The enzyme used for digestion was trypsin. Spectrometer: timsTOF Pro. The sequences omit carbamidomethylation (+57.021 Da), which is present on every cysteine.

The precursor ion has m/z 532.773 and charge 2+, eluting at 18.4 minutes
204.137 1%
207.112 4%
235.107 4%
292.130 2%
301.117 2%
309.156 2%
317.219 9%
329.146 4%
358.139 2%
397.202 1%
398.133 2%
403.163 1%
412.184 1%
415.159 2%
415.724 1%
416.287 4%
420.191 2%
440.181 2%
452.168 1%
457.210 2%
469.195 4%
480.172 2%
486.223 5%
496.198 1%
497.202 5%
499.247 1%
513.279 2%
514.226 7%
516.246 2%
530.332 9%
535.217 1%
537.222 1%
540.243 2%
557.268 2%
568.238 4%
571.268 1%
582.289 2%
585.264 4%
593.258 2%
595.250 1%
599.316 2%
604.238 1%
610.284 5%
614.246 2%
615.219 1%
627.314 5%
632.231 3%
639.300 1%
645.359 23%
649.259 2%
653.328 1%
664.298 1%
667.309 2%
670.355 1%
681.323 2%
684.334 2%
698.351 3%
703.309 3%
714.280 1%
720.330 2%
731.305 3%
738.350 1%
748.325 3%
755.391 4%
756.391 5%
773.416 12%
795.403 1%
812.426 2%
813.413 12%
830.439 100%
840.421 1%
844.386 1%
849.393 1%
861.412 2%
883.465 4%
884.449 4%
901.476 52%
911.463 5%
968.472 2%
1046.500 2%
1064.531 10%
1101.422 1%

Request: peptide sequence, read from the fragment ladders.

Precursor m/z = 532.773, charge = 2+, neutral mass = 1063.531 Da.

In the y series, reading runs from the C-terminus and begins at water plus a proton (19.018):
y2 204.137: +185.119 = possibly G + K
y3 317.219: +113.082 = L/I
y4 416.287: +99.068 = V
y5 530.332: +114.045 = N
y6 645.359: +115.027 = D
y7 773.416: +128.057 = Q
y8 830.439: +57.023 = G
y9 901.476: +71.037 = A
Delta mass, final y ion to intact peptide (MH+): 163.06 = Y

b series, read from the N-terminus, beginning at a proton (1.007):
b2 235.107: +234.100 = possibly A + Y, or F + S, or H + P
b3 292.130: +57.023 = G
b4 420.191: +128.061 = Q
b5 535.217: +115.026 = D
b6 649.259: +114.042 = N
b7 748.325: +99.066 = V
b8 861.412: +113.087 = L/I
Subtract the last b ion from the whole peptide (MH+, less water): 185.12 = possibly G + K

That gives YAGQDNVL<gap 185.119>; these steps do not settle the rest. Each L may be isoleucine.

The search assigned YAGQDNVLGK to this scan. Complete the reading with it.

GK accounts for the 185.119 gap (calc. 185.116).
Total: 1063.530 Da calculated, 1063.531 Da from the precursor.

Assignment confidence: 99%
Assignments: 204.137 -> y2, 207.112 -> a2, 235.107 -> b2, 292.130 -> b3, 301.117 -> int. GQD, 317.219 -> y3, 329.146 -> int. DNV, 358.139 -> int. QDN, 403.163 -> b4-NH3, 415.159 -> int. GQDN, 415.724 -> y8^2, 416.287 -> y4, 420.191 -> b4, 530.332 -> y5, 535.217 -> b5, 632.231 -> b6-NH3, 645.359 -> y6, 649.259 -> b6, 720.330 -> a7, 731.305 -> b7-NH3, 748.325 -> b7, 756.391 -> y7-NH3, 773.416 -> y7, 812.426 -> y8-H2O, 813.413 -> y8-NH3, 830.439 -> y8, 844.386 -> b8-NH3, 861.412 -> b8, 883.465 -> y9-H2O, 884.449 -> y9-NH3, 901.476 -> y9